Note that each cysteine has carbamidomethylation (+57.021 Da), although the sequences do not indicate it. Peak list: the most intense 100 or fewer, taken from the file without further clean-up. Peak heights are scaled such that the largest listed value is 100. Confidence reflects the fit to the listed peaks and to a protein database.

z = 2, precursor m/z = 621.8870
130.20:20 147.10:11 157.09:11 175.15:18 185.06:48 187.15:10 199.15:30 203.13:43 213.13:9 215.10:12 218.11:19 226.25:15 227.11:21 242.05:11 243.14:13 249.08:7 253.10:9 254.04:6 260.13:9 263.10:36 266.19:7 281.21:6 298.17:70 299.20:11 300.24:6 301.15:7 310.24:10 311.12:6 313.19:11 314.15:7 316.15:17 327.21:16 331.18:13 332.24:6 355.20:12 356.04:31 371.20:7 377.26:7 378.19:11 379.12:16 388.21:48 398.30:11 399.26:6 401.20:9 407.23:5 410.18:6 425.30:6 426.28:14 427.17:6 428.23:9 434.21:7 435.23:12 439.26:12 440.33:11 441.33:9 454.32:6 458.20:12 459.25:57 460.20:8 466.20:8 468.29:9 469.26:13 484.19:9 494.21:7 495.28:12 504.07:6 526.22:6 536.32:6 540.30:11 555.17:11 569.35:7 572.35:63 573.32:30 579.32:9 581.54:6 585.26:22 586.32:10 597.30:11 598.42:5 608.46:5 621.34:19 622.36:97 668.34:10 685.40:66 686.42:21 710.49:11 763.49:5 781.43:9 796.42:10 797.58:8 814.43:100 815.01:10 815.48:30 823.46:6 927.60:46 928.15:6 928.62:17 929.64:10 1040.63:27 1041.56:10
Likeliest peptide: TTLLEILAGLAK 0.99
Mods: none; Calculated mass: 1241.7595 Da; Precursor error: -0.0 ppm; Bond coverage: 10 of 11; Protein match: ABC transporter related (Tery_3746, Q10Y75); Protein's organism: Trichodesmium erythraeum
Ion assignments: {"814.43": "y8", "298.17": "b3-H2O", "685.40": "y7", "572.35": "y6", "459.25": "y5", "185.06": "b2-H2O", "388.21": "y4", "927.60": "y9", "203.13": "b2", "573.32": "y6 isotope", "1040.63": "y10", "686.42": "y7 isotope", "218.11": "y2", "175.15": "a2", "316.15": "b3", "331.18": "y3", "147.10": "y1", "540.30": "b5-H2O", "313.19": "y3-H2O", "796.42": "y8-H2O", "1041.56": "y10 isotope", "401.20": "a4", "460.20": "y5 isotope", "371.20": "y4-NH3"}

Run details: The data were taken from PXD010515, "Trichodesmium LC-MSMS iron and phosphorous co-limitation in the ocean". Taxon: Trichodesmium erythraeum IMS101. Digestion: trypsin. Spectrometer: Orbitrap Fusion. Fragment masses are of low resolution, good to about 0.5 m/z.